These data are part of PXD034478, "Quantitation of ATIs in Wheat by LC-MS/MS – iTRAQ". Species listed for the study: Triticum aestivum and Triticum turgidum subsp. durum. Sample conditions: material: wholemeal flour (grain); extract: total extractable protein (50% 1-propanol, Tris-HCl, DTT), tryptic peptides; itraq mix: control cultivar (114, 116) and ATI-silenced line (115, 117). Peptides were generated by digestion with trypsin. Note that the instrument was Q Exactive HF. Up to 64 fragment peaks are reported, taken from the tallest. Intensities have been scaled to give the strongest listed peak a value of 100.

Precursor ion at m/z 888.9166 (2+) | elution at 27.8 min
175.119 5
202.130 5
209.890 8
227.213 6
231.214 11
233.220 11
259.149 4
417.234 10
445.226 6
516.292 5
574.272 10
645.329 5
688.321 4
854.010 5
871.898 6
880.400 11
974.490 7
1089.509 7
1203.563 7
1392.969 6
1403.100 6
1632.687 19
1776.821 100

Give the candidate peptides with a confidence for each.
(+144.10)-GGWENDETVEQAAAR (prob. 99%)

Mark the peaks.
y1 175.119
b1 202.130
b2 259.149
a3 417.234
b3 445.226
y5 516.292
b4 574.272
y6 645.329
b5 688.321
parent-NH3^2 880.400
y9 974.490
y10 1089.509
y11 1203.563
parent 1776.821

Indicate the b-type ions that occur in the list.
b1, b2, b3, b4 and b5.

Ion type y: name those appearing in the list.
y1, y5, y6, y9, y10 and y11.